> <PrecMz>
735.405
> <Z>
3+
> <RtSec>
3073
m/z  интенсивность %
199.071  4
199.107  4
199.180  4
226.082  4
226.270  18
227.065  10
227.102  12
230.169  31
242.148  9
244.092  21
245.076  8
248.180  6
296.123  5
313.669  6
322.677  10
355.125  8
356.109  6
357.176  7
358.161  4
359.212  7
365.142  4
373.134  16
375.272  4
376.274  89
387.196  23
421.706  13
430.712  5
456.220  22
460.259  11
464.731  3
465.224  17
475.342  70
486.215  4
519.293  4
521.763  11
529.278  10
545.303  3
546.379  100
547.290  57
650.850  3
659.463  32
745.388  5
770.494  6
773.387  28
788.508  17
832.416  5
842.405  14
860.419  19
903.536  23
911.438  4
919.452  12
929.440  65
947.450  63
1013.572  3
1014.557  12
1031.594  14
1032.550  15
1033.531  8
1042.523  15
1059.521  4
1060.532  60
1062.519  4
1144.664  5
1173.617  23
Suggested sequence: (+229.16)-ETSPESSLIQDEIAVK(+229.16), 0.99
Molecular formula: C90[13C]8H164N20[15N]2O34
Calculated mass: 2203.1989 Da
Explained intensity: 81%
Bond coverage: 14 of 15
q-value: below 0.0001
Protein: Microtubule-associated protein 2 (MAP2, P11137)
Position in protein: 1153-1168
Residues whose order the peaks leave open: P4-E5
Fragment annotation:
ion	m/z
y1	376.274
y2	475.342
y3	546.379
y4	659.463
y5	788.508
y6	903.536
y7	1031.594
y8	1144.664
b1	359.212
b2	460.259
b3	547.290
b5	773.387
b6	860.419
b7	947.450
b8	1060.532
b9	1173.617
y5-H2O	770.494
y7-H2O	1013.572
y7-NH3	1014.557
b3-H2O	529.278
b6-H2O	842.405
b7-H2O	929.440
b8-H2O	1042.523
a3	519.293
a5	745.388
a7	919.452
internal PE-CO	199.107
internal DE-H2O	227.065
internal PE	227.102
internal IQ	242.148
internal QD	244.092
internal DE	245.076
internal QDE-H2O	355.125
internal IQD	357.176
internal DEI	358.161
internal QDE	373.134
internal IQDE	486.215
tag ion	230.169

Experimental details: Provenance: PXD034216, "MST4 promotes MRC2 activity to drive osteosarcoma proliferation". Biological source: Homo sapiens. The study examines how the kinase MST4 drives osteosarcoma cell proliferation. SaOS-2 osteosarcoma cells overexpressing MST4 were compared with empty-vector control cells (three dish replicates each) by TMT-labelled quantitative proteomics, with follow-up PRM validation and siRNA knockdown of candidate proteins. Sample details: strain: SaOS-2; material: osteosarcoma cells; tmt mix: MST4 overexpression and empty vector control, three replicates each. Proteins were proteolysed with trypsin. The measurements used Orbitrap Fusion as the mass spectrometer and HCD for fragmentation.